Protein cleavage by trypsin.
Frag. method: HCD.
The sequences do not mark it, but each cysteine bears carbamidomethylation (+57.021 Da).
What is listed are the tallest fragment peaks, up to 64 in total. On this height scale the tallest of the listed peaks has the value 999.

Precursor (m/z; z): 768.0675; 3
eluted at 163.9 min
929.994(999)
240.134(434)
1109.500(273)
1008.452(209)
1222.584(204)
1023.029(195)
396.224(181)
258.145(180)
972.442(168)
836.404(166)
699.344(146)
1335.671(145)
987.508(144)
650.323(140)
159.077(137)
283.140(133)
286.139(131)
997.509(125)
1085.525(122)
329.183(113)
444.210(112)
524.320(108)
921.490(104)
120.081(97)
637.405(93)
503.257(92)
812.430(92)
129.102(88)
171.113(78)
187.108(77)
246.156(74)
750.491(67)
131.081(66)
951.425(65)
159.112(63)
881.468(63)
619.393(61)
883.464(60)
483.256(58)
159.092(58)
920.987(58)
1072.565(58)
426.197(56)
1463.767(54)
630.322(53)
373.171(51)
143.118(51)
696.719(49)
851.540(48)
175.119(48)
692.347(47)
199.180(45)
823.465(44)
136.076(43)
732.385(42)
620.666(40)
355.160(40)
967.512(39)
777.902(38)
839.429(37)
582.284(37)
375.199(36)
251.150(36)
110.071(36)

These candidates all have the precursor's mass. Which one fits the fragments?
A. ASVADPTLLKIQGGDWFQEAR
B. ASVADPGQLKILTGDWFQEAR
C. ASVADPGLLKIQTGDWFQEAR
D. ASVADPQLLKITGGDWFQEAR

B, sequence ASVADPGQLKILTGDWFQEAR. Matching the b and y ions to the spectrum gives 17 for A, 24 for B, 18 for C and 17 for D.

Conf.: confident, 99%
Ions assigned: 929.994 is y16++, 240.134 is b3-H2O, 1109.500 is y9, 1008.452 is y8, 1222.584 is y10, 1023.029 is y18++, 396.224 is int(PGQL), 258.145 is b3, 836.404 is y6, 1335.671 is y11, 987.508 is y17++, 650.323 is y5, 159.077 is b2, 283.140 is int(PGQ), 286.139 is int(VAD), 329.183 is b4, 444.210 is b5, 524.320 is int(PGQLK), 921.490 is y16-NH3++, 120.081 is Imm-F, 637.405 is int(PGQLKI), 503.257 is y4, 171.113 is int(VA), 187.108 is int(SV), 246.156 is y2, 131.081 is a2, 951.425 is y7, 159.112 is int(SV-CO), 881.468 is y15++, 159.092 is Imm-W, 920.987 is y16-H2O++, 1072.565 is y19++, 426.197 is b5-H2O, 1463.767 is y12, 373.171 is int(SVAD), 143.118 is int(VA-CO), 175.119 is y1, 732.385 is y12++, 967.512 is b10, 839.429 is b9, 375.199 is y3